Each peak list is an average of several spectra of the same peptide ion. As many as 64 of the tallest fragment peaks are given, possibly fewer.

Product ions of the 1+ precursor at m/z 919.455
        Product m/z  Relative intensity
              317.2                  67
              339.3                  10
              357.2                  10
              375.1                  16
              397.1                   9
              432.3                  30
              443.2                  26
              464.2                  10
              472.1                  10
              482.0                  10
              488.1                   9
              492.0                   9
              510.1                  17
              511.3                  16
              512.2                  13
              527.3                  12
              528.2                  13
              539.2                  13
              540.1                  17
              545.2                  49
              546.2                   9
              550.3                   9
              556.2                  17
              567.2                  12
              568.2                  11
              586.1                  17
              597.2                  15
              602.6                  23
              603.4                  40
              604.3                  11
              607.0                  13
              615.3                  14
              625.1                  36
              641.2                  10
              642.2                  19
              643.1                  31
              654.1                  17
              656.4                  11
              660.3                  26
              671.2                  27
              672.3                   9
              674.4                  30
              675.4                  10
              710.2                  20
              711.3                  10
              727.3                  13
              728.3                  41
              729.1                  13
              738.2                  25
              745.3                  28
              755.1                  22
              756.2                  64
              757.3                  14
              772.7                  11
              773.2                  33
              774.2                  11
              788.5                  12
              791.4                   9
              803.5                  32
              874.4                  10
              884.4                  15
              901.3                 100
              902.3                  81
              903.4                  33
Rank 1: MNELDGIK
Assignment confidence: 99%
Other possibilities: none
Chemical formula: C38H66N10O14S
Theoretical neutral mass: 918.4481 Da
Explained intensity: 21%
Source protein: Transaldolase A (talA, P0A867)
Species: Escherichia coli
Ion assignments:
317.2: y(3)
375.1: b(3)
432.3: y(4)
527.3: y(5)-18
603.4: b(5)
604.3: b(5)+i
642.2: b(6)-18
656.4: y(6)-18
660.3: b(6)
674.4: y(6)
675.4: y(6)+i
788.5: y(7)

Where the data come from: This sample is of Escherichia coli origin. The peptide ions were fragmented by CID. Fragments were measured at unit resolution, so match them within 0.5 m/z.